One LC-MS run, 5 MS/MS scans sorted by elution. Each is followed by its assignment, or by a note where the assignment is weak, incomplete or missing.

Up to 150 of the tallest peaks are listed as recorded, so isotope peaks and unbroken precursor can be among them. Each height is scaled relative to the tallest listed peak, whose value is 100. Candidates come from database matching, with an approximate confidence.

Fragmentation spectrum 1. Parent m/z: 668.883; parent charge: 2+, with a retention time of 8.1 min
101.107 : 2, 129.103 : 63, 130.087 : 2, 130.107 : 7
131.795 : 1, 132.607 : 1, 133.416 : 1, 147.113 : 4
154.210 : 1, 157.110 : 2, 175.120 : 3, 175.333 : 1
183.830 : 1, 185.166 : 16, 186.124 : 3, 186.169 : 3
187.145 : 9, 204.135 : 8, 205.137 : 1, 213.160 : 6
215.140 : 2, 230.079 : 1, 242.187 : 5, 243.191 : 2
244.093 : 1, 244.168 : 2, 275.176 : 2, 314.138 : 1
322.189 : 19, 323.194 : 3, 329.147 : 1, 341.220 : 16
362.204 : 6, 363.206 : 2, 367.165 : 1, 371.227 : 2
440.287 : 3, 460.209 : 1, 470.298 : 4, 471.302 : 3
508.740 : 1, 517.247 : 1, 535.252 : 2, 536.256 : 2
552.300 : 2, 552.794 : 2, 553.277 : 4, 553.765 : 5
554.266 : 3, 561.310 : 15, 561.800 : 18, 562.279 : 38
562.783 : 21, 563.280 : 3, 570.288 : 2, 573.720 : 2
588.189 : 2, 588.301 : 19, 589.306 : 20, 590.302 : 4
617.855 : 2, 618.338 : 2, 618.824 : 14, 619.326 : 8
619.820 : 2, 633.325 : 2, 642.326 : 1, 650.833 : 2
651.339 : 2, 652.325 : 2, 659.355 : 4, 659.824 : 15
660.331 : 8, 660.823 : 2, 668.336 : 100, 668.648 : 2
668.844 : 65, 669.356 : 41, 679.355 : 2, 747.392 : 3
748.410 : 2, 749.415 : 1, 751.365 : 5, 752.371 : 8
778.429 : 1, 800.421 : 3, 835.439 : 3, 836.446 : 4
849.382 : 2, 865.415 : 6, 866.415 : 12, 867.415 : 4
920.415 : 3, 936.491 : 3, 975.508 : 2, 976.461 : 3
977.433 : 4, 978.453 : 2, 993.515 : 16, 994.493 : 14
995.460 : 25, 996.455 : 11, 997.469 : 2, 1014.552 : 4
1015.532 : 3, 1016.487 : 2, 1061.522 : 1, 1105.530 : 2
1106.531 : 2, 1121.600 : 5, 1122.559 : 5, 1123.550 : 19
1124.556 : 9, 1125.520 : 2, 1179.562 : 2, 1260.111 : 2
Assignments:
  175.12 y1 +R
  322.19 y2 +F
  679.36 y5 +NKD
  778.43 y6 +V
  835.44 y7 +G
  936.49 y8 +T
  993.52 y9 +G
  1121.60 y10 +K
  561.31 y10++
  617.86 y11++ +L
  215.14 b2 +TL
  1014.55 b10
  157.11 y1-H2O
  975.51 y9-H2O
  552.30 y10-H2O++
  552.79 y10-NH3++
  187.15 a2
  101.11 Imm-K
  323.19 y2 isotope
  836.45 y7 isotope
Likeliest peptide: TLKGTGVNKDFR via the M+1 peak, good, 90%
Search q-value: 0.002; Order not fixed by the main ion series: N8-D10

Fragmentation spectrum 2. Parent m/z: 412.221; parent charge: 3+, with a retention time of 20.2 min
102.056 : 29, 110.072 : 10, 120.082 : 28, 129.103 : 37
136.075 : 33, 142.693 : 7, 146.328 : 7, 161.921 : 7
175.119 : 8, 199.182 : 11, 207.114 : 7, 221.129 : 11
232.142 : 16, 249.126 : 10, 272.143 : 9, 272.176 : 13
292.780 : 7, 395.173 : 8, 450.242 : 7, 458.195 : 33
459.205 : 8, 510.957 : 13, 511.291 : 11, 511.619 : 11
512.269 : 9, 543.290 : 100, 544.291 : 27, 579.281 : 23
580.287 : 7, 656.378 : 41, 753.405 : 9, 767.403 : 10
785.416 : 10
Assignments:
  175.12 y1 +R
  232.14 y2 +G
  543.29 y5 +LS[Dehydrated]E
  272.14 y5++
  656.38 y6 +L
  785.42 y7 +E
  450.24 b4
  579.28 b5 +E
  767.40 y7-H2O
  102.06 Imm-E
  120.08 Imm-F
  544.29 y5 isotope
  580.29 b5 isotope
Likeliest peptide: KSSFELLS[Dehydrated]EGR, tentative, 45%; KSSFELLSE[Dehydrated]GR, tentative, 40%

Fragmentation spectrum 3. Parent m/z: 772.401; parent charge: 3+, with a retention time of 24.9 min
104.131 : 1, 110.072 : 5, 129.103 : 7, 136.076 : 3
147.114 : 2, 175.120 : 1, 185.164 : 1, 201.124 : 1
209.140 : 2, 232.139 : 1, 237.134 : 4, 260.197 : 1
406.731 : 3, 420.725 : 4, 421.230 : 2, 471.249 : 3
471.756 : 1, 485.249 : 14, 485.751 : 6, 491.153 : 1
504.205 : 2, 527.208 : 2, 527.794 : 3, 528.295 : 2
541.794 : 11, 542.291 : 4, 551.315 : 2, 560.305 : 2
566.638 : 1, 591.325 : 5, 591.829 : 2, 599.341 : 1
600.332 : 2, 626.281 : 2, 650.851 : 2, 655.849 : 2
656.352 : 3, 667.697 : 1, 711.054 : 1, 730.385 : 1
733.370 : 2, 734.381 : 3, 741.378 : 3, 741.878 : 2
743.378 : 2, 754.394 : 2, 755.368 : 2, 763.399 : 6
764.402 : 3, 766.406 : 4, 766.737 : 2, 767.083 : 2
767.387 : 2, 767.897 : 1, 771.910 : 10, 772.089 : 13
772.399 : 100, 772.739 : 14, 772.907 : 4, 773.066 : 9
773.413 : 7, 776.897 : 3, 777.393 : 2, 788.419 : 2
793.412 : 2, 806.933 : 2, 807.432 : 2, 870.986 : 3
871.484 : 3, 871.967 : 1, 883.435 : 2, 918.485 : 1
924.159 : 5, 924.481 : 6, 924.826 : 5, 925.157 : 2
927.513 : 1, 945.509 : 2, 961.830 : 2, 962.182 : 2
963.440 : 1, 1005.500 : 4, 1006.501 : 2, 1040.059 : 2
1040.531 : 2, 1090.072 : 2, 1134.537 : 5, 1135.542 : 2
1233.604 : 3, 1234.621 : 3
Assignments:
  147.11 y1 +K
  260.20 y2 +I
  551.32 y4 +YQ
  763.40 y6 +PD
  1005.50 y9 +GNA
  1134.54 y10 +E
  1233.60 y11 +V
  237.13 b2 +HV
  420.73 b7++
  485.25 b8++ +E
  541.79 b9++ +L
  591.33 b10++ +V
  655.85 b11++ +E
  741.38 b13++ +GN
  776.90 b14++ +A
  129.10 y1-H2O
  209.14 a2
  772.40 p+++
  201.12 int(TV)
  504.21 int(PDYQ)
  110.07 Imm-H
  136.08 Imm-Y
  421.23 b7++ isotope
  485.75 b8++ isotope
  542.29 b9++ isotope
  591.83 b10++ isotope
  656.35 b11++ isotope
  741.88 b13++ isotope
  764.40 y6 isotope
  772.74 p+++ isotope
  777.39 b14++ isotope
  1006.50 y9 isotope
  1135.54 y10 isotope
Likeliest peptide: HVLH[Oxidation]TVHELVEGNAPDYQIK, speculative, 35%; HVLHTVH[Oxidation]ELVEGNAPDYQIK, speculative, 35%

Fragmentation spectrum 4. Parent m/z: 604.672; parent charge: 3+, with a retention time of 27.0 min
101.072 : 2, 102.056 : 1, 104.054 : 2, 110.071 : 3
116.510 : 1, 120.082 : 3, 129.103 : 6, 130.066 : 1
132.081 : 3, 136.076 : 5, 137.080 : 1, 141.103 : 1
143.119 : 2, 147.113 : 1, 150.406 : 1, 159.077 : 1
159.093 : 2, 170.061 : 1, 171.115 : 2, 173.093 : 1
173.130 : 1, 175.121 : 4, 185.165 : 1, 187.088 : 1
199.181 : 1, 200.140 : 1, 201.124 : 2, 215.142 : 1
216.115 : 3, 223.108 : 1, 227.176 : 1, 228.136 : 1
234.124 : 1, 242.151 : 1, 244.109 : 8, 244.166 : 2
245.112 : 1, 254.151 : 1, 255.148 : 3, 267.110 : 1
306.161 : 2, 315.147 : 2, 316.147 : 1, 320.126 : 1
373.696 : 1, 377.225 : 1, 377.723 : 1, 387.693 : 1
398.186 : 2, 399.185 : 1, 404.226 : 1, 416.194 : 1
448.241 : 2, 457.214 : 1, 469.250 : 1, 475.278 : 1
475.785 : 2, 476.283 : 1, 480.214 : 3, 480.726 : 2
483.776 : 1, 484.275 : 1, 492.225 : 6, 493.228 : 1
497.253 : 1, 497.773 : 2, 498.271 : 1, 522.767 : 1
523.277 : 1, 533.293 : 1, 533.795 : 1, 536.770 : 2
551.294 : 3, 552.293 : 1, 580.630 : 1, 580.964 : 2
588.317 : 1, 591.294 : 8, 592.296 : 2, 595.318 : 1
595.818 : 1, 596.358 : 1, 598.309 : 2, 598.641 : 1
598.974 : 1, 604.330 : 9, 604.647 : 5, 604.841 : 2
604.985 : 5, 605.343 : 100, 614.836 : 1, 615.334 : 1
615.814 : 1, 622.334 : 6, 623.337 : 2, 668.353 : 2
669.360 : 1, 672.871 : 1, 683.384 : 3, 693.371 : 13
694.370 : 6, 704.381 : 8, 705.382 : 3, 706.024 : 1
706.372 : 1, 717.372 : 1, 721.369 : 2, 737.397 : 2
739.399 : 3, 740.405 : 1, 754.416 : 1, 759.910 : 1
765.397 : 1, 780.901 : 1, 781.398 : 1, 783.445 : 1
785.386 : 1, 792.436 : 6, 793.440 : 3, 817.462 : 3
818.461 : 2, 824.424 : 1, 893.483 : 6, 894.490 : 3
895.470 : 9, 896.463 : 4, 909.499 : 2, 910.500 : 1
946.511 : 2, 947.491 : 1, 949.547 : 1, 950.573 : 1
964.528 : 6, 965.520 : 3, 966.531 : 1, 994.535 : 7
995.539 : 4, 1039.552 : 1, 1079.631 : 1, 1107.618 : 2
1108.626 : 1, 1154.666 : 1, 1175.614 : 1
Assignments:
  175.12 y1 +R
  306.16 y2 +M
  492.23 y4 +GE
  591.29 y5 +V
  704.38 y6 +L
  817.46 y7 +I
  622.33 y11++
  171.12 b2 +AV
  683.38 b6
  895.47 b8 +PD
  448.24 b8++
  994.54 b9 +V
  497.77 b9++
  1107.62 b10 +I
  143.12 a2
  1079.63 a10
  497.25 int(RQDP)
  101.07 Imm-Q
  102.06 Imm-E
  104.05 Imm-M
  493.23 y4 isotope
  498.27 b9++ isotope
  592.30 y5 isotope
  705.38 y6 isotope
  818.46 y7 isotope
  995.54 b9 isotope
  1108.63 b10 isotope
Likeliest peptide: AVLRQDPDVILVGEMR via the M+1 peak, firm, 99%
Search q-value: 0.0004; Order not fixed by the main ion series: A1-V2, L3-Q5, P7-D8, G13-E14

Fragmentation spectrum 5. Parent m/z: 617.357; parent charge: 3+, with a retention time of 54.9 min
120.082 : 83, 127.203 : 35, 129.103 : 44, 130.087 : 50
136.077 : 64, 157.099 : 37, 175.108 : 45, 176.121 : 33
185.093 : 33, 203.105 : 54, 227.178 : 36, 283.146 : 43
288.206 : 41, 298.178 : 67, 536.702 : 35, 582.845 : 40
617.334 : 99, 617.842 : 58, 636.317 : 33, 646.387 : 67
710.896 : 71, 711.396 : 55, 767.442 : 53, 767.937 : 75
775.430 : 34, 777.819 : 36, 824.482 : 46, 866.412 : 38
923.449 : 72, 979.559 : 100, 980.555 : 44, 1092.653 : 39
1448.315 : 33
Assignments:
  288.21 y2 +LR
  646.39 y5 +TKE
  979.56 y8 +GYL
  1092.65 y9 +L
  710.90 y12++ +EQA
  767.44 y13++ +L
  203.11 b2 +TT
  185.09 b2-H2O
  298.18 b3-H2O
  175.11 a2
  227.18 int(LL)
  136.08 Imm-Y
  711.40 y12++ isotope
  767.94 y13++ isotope
  980.56 y8 isotope
Likeliest peptide: TTLLEQALGYLTKELR via the M+1 peak, good, 90%
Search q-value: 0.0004; Order not fixed by the main ion series: E5-A7, G9-L11, T12-E14, L15-R16

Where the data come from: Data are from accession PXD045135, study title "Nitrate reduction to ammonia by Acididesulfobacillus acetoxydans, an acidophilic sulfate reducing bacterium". This one is from Acididesulfobacillus acetoxydans. Acididesulfobacillus acetoxydans, an acidophilic sulfate reducer, was grown with nitrate or sulfate as electron acceptor to find enzymes of dissimilatory nitrate reduction to ammonium. Comparative proteomics of four biological replicates per condition was performed. Sample conditions: strain: DSM 29876; material: cells; medium: anoxic basal medium with glycerol and yeast extract; time: mid-exponential phase; treatment: nitrate as electron acceptor (20 mM nitrate). Enzyme: trypsin. MS/MS on Orbitrap Exploris 480, fragmentation by HCD.